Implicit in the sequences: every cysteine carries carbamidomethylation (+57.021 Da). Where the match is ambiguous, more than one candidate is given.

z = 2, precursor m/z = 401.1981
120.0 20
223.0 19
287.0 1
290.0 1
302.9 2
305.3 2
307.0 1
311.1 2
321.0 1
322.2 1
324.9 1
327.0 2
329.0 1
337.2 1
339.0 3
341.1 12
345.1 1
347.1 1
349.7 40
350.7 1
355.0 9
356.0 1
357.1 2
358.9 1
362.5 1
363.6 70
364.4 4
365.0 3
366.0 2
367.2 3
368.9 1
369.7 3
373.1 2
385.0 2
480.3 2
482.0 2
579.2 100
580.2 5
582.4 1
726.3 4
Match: DHLNVFG
Posterior probability: 0.80
Lower-ranked matches: HLNDVFG, 0.10
The fragments do not clearly separate these candidates.
Fragment annotation for the first candidate: 223.0 (y2) | 480.3 (b4) | 579.2 (b5) | 726.3 (b6) | 363.6 (b6^2+) | 120.0 (imm F) | 580.2 (b5 M+1)

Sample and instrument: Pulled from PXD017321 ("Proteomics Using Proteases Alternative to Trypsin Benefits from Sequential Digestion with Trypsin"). The specimen is from Schizosaccharomyces pombe OY26. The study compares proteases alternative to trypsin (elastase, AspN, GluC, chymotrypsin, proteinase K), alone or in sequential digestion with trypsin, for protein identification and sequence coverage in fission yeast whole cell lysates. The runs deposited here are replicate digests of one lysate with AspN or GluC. Experimental condition: strain: oy26; material: whole cell lysate; extract: in-gel digest with AspN. Proteolysis: Asp-N. Tandem mass spectra were obtained on LTQ Orbitrap Elite by means of CID fragmentation. Expect fragment mass errors of up to 0.5 m/z.